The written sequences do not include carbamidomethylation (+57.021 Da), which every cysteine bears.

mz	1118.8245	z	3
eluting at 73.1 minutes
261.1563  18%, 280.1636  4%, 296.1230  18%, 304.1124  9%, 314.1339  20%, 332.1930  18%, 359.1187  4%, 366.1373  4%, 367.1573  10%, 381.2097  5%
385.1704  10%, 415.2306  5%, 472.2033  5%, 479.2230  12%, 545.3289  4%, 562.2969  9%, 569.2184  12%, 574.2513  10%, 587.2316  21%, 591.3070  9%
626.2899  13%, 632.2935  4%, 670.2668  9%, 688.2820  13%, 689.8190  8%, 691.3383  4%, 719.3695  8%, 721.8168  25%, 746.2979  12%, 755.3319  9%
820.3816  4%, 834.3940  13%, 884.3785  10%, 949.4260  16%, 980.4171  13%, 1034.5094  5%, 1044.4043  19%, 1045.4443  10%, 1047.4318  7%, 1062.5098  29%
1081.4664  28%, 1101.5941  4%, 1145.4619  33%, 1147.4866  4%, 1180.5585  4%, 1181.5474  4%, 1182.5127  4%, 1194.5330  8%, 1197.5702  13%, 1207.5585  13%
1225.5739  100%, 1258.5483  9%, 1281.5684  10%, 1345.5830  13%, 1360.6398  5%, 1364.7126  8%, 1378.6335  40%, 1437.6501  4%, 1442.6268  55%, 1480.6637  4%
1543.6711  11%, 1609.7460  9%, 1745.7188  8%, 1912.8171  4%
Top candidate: KSDLFQDDLYPDTASDTPSLTCEEFM(+15.99)AGGK - 99%
Error: -2.2 ppm; Backbone bonds with an ion: 20 of 29; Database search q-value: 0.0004; From protein: Coronin (DPMN_178952, A0A9D4EDQ1)
Identified fragments: b10 (1225.57) | y13 (1442.63) | y13-CH4SO (1378.63) | y10 (1145.46) | b9 (1062.51) | y10-CH4SO (1081.47) | y13++ (721.82) | PDTASD internal (587.23) | b3-NH3 (314.13) | y9 (1044.40) | y3 (261.16) | y4 (332.19) | b8 (949.43) | b7 (834.39) | y6 (626.29) | y12 (1345.58) | b10-H2O (1207.56) | a10 (1197.57) | y9-CH4SO (980.42) | y5 (479.22) | y14 (1543.67) | PDTA internal (385.17) | y12-CH4SO (1281.57) | y8 (884.38) | y7 (755.33) | b5 (591.31) | y6-CH4SO (562.30) | y11 (1258.55) | SDT internal (304.11) | b14 (1609.75) | b6 (719.37) | y13-CH4SO++ (689.82) | y16 (1745.72) | y22-H2O++ (1194.53) | QDDL internal (472.20) | y5-CH4SO (415.23) | a9 (1034.51) | QDD internal (359.12) | y7-CH4SO (691.34) | b17 (1912.82) | b12 (1437.65) | y8-CH4SO (820.38)

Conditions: The analysed material came from Dreissena polymorpha. The study looks for immune proteins of the zebra mussel Dreissena polymorpha by exposing pooled hemolymph ex vivo for 4 h to the protozoan Cryptosporidium parvum or to RNA poly I:C (a virus mimic), against unexposed controls. Hemocytes and plasma were analysed separately by label-free shotgun proteomics, with five replicates per condition and compartment. The protease used was trypsin. Spectra from Q Exactive HF.